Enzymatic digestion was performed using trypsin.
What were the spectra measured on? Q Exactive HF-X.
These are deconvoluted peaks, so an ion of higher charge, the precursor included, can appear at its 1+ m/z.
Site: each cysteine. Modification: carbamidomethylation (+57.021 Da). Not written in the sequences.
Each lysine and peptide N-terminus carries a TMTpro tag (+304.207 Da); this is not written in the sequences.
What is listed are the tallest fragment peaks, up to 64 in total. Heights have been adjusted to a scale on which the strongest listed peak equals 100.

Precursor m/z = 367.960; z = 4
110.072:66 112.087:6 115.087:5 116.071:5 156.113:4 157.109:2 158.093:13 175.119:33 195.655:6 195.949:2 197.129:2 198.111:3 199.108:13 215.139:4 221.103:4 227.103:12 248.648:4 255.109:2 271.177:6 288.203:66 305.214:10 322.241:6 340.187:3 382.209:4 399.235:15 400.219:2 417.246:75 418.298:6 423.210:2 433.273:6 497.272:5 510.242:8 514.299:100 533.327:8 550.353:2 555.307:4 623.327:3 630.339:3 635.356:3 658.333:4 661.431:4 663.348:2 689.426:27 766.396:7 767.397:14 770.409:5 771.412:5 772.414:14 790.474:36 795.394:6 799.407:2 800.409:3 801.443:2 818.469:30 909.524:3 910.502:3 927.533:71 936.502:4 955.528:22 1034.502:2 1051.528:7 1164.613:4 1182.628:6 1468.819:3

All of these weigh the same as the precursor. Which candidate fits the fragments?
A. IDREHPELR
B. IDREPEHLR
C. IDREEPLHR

A: IDREHPELR.

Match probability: 99%
Peak identities:
514.299: y4
417.246: y3
927.533: a5
110.072: immonium H
288.203: y2
790.474: a4
175.119: y1
818.469: b4
689.426: b3
955.528: b5
399.235: y3-H2O
158.093: y1-NH3
199.108: int. PE-CO
227.103: int. PE
305.214: intact tag
533.327: b2
1051.528: y8
271.177: y2-NH3
418.298: b1
112.087: immonium R-NH3
497.272: y4-NH3
936.502: y7
661.431: a3
248.648: y4-H2O^2+
1468.819: p
340.187: int. PEL
400.219: y3-NH3
1034.502: y8-NH3
157.109: y1-H2O
801.443: b4-NH3
423.210: int. REH